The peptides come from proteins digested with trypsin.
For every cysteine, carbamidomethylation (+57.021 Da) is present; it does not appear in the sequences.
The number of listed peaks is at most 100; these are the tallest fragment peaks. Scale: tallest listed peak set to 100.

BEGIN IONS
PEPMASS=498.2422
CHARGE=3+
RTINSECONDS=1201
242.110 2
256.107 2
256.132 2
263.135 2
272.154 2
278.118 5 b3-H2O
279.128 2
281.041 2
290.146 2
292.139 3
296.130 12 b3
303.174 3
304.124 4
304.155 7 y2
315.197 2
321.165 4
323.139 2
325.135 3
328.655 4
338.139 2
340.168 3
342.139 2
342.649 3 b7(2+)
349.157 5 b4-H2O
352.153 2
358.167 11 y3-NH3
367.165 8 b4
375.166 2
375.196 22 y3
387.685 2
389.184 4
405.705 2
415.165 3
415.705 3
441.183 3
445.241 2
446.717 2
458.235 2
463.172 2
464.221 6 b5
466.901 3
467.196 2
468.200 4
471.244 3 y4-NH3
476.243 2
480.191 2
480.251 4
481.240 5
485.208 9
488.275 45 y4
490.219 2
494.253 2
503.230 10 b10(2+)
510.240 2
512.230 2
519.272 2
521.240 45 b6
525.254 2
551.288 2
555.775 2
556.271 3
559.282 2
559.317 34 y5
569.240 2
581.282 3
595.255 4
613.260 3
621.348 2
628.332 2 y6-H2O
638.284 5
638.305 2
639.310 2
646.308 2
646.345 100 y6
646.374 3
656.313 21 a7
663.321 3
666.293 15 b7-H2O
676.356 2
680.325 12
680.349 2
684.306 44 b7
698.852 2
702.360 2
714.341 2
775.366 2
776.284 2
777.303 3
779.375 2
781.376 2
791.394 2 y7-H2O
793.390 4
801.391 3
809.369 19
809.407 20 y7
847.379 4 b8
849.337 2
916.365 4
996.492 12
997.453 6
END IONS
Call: GHTAPGYYSALAER
Certainty: 0.99
Molecular formula: C66H97N19O21
Calculated monoisotopic mass: 1491.7106 Da
Intensity explained: 64%
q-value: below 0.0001
Neutral mass: 1491.705 Da
Order taken from the database: G1-T3, E13-R14